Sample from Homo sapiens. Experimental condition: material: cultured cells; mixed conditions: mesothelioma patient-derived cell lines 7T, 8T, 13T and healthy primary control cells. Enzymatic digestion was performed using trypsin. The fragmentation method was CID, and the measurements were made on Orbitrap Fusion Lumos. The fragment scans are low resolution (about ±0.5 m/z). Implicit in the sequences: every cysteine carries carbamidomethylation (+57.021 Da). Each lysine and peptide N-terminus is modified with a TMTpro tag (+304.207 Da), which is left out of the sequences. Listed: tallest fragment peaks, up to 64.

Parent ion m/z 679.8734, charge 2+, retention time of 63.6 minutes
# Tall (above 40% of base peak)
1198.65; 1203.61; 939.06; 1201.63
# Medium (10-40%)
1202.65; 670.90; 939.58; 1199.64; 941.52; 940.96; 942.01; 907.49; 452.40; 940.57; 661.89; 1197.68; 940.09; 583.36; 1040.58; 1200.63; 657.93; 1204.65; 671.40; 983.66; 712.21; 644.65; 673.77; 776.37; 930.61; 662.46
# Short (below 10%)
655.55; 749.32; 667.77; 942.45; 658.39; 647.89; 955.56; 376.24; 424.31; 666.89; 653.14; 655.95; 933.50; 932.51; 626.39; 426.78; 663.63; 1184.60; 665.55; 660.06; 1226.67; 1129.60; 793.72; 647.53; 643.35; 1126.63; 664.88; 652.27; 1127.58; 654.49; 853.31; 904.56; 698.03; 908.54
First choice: FMVSTAVGSR (fairly confident)
Mods: only the fixed ones
Chemical formula: C53[13C]7H100N14[15N]2O17S
Precursor error: -1.9 ppm
Explained intensity: 18%
Bonds covered: 5 of 9
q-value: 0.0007
Protein: Supervillin (SVIL, O95425)
Position in protein: 1787-1796
Observed mass: 1357.732 Da
Stretches of unproven order: V3-A6, G8-S9
Fragment annotation:
  424.31 a1
  452.40 b1
  583.36 b2
  654.49 a3
  670.90 precursor-H2O²⁺
  776.37 y8
  907.49 y9
  908.54 y9 13C
  941.52 b6
  1040.58 b7
  1184.60 b9